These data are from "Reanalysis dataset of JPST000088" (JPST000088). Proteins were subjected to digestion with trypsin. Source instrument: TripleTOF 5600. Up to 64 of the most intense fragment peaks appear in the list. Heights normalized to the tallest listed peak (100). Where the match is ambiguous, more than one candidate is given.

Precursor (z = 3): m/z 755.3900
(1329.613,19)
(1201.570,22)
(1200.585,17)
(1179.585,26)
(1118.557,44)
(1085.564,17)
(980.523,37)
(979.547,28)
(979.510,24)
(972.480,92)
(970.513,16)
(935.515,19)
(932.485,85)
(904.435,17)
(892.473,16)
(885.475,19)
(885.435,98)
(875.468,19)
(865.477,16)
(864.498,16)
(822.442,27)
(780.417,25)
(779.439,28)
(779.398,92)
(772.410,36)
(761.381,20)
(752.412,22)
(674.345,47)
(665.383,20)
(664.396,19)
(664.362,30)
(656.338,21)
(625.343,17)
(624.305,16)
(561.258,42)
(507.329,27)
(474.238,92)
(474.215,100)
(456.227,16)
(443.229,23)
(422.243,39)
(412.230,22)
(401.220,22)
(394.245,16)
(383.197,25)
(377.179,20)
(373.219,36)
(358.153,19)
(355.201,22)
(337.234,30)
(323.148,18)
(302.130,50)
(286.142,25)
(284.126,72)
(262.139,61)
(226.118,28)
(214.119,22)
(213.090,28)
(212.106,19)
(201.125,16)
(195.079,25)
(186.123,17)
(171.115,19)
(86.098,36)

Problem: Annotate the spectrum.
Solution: 262.139 (y2) | 474.215 (y4) | 561.258 (y5) | 674.345 (y6) | 885.435 (y8) | 443.229 (y8^2+) | 972.480 (y9) | 1085.564 (y10) | 1200.585 (y11) | 1329.613 (y12) | 932.485 (y18^2+) | 302.130 (b3) | 822.442 (b9) | 935.515 (b10) | 1179.585 (b12) | 656.338 (y6-H2O) | 213.090 (b2-H2O) | 284.126 (b3-H2O) | 383.197 (b4-H2O) | 171.115 (int(AV)) | 201.125 (int(IS)) | 212.106 (int(PN)) | 422.243 (int(PGPLG)) | 624.305 (int(PNLSPD)) | 86.098 (imm. L/I)

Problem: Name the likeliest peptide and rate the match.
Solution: ETAVPGPLGIEDISPNLSPDDK
Reliability: 0.99